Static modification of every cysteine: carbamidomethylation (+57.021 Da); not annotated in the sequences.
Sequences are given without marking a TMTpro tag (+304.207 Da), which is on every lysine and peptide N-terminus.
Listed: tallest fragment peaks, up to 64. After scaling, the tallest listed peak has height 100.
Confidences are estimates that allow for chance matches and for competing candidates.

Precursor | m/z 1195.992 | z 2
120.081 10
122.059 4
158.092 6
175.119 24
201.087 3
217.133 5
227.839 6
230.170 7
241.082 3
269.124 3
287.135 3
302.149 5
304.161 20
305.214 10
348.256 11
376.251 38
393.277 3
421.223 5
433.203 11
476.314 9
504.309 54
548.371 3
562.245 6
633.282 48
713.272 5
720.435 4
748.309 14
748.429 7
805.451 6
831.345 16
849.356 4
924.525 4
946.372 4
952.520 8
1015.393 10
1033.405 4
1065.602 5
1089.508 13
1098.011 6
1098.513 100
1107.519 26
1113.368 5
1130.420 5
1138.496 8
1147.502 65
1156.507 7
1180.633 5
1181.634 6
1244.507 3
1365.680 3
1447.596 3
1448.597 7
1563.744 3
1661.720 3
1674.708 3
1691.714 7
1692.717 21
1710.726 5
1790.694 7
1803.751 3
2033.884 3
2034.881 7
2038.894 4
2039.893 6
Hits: {"AQPFGFIDS(+79.97)DT(+79.97)DAEEER": "secure, 99%"}
Mods: phosphorylation on S9 and phosphorylation on T11
Molecular formula: C90[13C]7H146N22[15N]2O42P2
Intensity explained: 47%
Cleavages seen: 13 of 16
Taxon: Homo sapiens
Precursor neutral mass: 2389.969 Da
Order not fixed by the main ion series: P3-F4, S9-T11
Assignments:
m/z 120.081: imm(F)
m/z 158.092: y1-NH3
m/z 175.119: y1
m/z 201.087: int. AE
m/z 287.135: y2-NH3
m/z 302.149: int. PFG
m/z 304.161: y2
m/z 305.214: whole tag
m/z 348.256: a1
m/z 376.251: b1
m/z 433.203: y3
m/z 476.314: a2
m/z 504.309: b2
m/z 562.245: y4
m/z 633.282: y5
m/z 720.435: a4
m/z 748.309: y6
m/z 748.429: b4
m/z 805.451: b5
m/z 831.345: y7-H3PO4
m/z 924.525: a6
m/z 946.372: y8-H3PO4
m/z 952.520: b6
m/z 1065.602: b7
m/z 1113.368: y9-H3PO4
m/z 1180.633: b8
m/z 1181.634: b8 isotope

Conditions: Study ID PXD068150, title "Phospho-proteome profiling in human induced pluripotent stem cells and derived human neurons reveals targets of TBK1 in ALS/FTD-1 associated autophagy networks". Sample organism: Homo sapiens. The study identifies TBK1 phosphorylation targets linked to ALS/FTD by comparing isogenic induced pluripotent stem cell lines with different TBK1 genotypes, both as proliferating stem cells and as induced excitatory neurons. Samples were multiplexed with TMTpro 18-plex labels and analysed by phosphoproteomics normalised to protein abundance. Cell pellets lysed in guanidine HCl, reduced, alkylated, LysC/trypsin digested, TMTpro 18-plex labelled and pooled; TiO2 phosphopeptide enrichment with flow-through kept; high-pH reversed-phase fractionation; Orbitrap LC-MS/MS with HCD MS2. Protease: trypsin. The technique used to fragment the peptides was HCD.